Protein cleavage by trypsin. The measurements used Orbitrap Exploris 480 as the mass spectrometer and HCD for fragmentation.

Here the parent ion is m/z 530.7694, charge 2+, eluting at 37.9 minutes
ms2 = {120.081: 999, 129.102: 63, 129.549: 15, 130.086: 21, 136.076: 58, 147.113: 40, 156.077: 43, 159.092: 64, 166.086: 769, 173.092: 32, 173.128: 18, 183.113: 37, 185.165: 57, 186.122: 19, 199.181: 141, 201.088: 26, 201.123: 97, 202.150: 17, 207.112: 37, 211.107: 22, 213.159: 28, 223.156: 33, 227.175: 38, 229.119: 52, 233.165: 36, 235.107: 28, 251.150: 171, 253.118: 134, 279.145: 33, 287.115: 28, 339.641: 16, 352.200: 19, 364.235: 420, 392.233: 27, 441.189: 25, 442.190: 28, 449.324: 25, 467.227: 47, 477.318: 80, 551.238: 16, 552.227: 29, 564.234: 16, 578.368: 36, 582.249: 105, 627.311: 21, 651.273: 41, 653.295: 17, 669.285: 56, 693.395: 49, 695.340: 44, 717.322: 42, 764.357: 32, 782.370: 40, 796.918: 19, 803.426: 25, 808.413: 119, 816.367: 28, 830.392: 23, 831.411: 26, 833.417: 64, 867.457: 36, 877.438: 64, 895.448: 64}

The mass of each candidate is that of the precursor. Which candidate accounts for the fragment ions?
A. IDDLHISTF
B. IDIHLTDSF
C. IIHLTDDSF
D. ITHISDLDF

Candidate C, IIHLTDDSF.

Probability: 99%
Matched peaks: 120.081 immonium F; 166.086 y(1); 199.181 a(2); 223.156 int IH-CO; 227.175 b(2); 235.107 y(2)-H2O; 251.150 int IH; 253.118 y(2); 352.200 int HLT; 364.235 b(3); 449.324 a(4); 467.227 int HLTD; 477.318 b(4); 578.368 b(5); 693.395 b(6); 808.413 b(7); 867.457 a(8); 877.438 b(8)-H2O; 895.448 b(8)